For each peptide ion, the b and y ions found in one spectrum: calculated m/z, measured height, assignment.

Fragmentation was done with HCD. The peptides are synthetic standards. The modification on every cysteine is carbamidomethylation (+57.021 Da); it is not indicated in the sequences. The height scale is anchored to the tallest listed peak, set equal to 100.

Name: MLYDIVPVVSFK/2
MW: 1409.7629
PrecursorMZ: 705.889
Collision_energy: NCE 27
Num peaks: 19
147.113 3 y1
245.132 73 b2
294.181 3 y2
338.705 2 y6^2
381.213 14 y3
408.195 11 b3
480.282 12 y4
502.295 1 y9^2
523.222 34 b4
583.826 5 y10^2
636.306 10 b5
676.403 100 y6
735.375 5 b6
775.471 75 y7
888.555 39 y8
931.496 1 b8
1003.582 62 y9
1166.646 89 y10
1279.730 7 y11

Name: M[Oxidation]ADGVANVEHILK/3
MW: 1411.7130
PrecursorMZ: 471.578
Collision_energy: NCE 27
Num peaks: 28
147.113 41 y1
219.080 38 b2
255.674 12 y4^2
260.197 25 y2
320.195 7 y5^2
334.107 14 b3
369.729 25 y6^2
373.281 16 y3
391.128 10 b4
426.751 32 y7^2
462.269 100 y8^2
490.197 27 b5
510.340 44 y4
511.803 10 y9^2
520.727 13 b10^2
540.314 36 y10^2
561.234 14 b6
577.269 6 b11^2
597.828 49 y11^2
633.346 24 y12^2
639.382 75 y5
675.277 14 b7
738.451 32 y6
774.345 2 b8
852.494 26 y7
903.388 1 b9
923.531 28 y8
1040.447 1 b10

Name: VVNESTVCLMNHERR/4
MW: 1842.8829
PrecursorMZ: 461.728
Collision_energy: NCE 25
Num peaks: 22
175.119 3 y1
199.144 7 b2
313.187 2 b3
331.220 3 y2
356.186 3 y5^2
372.511 7 y8^3
405.534 2 y9^3
421.706 10 y6^2
442.230 6 b4
478.248 24 y7^2
511.242 3 y12^3
529.262 2 b5
549.256 3 y13^3
558.263 100 y8^2
607.798 21 y9^2
630.309 4 b6
658.322 13 y10^2
692.821 1 b12^2
701.838 23 y11^2
711.365 2 y5
766.359 7 y12^2
823.380 3 y13^2

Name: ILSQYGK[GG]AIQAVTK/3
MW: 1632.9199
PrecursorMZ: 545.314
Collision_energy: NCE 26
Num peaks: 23
147.113 2 y1
227.175 20 b2
248.160 7 y2
314.207 1 b3
347.229 3 y3
418.266 5 y4
442.266 1 b4
452.748 1 b7^2
486.795 3 y8^2
515.306 4 y9^2
544.809 2 b9^2
546.325 13 y5
596.838 15 y10^2
605.329 2 b5
659.409 10 y6
660.867 4 y11^2
704.383 100 y12^2
730.446 17 y7
760.925 36 y13^2
972.584 2 y8
975.526 3 b8
1029.605 8 y9
1192.668 7 y10

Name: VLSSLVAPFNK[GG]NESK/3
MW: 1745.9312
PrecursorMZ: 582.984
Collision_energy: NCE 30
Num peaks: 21
147.113 4 y1
213.160 30 b2
234.145 7 y2
300.192 8 b3
387.224 20 b4
477.230 6 y4
500.308 2 b5
539.270 60 y8^2
574.788 27 y9^2
624.323 5 y10^2
680.865 3 y11^2
719.368 7 y5
724.381 4 y12^2
757.404 6 b13^2
767.897 9 y13^2
824.439 4 y14^2
833.411 13 y6
980.480 10 y7
1077.532 100 y8
1148.569 42 y9
1247.638 10 y10

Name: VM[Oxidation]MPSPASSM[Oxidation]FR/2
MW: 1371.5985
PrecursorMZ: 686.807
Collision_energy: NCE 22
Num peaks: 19
175.119 4 y1
247.111 100 b2
322.187 3 y2
378.152 50 b3
406.192 2 y7^2
469.223 1 y3
498.234 14 y9^2
556.255 2 y4
562.236 6 b5
563.755 91 y10^2
637.272 30 y11^2
643.287 4 y5
730.326 3 b7
811.377 17 y7
898.409 6 y8
995.461 97 y9
1051.426 2 b10
1126.502 77 y10
1198.494 2 b11

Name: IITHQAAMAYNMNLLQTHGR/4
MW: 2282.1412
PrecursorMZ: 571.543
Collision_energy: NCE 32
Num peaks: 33
175.119 17 y1
227.175 17 b2
232.140 31 y2
235.627 3 y4^2
297.174 7 b5^2
299.656 3 y5^2
332.692 11 b6^2
356.198 13 y6^2
368.211 13 b7^2
369.199 34 y3
412.741 8 y7^2
433.731 3 b8^2
465.282 18 b4
469.250 3 b9^2
469.762 25 y8^2
470.247 73 y4
535.282 24 y9^2
592.304 39 y10^2
593.341 19 b5
598.306 100 y5
652.649 3 y17^3
664.378 32 b6
673.835 37 y11^2
709.354 26 y12^2
711.390 97 y6
735.415 93 b7
774.874 11 y13^2
824.474 36 y7
866.455 36 b8
937.492 40 b9
938.517 71 y8
1069.557 14 y9
1183.600 12 y10

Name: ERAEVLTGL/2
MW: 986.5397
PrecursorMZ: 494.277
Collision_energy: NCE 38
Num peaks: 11
132.102 63 y1
189.123 70 y2
286.151 9 b2
290.171 13 y3
357.188 6 b3
400.219 2 b7^2
486.231 88 b4
585.299 100 b5
698.383 51 b6
799.431 13 b7
856.452 17 b8

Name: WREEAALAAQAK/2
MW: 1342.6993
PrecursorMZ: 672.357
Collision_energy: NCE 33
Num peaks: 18
147.113 64 y1
218.150 100 y2
343.188 9 b2
346.208 27 y3
417.246 36 y4
428.719 36 b7^2
464.238 55 b8^2
488.283 27 y5
499.756 18 b9^2
599.304 9 b11^2
601.273 27 b4
743.347 45 b6
856.431 73 b7
927.468 82 b8
998.505 91 b9
1001.526 9 y10
1126.564 64 b10
1197.601 27 b11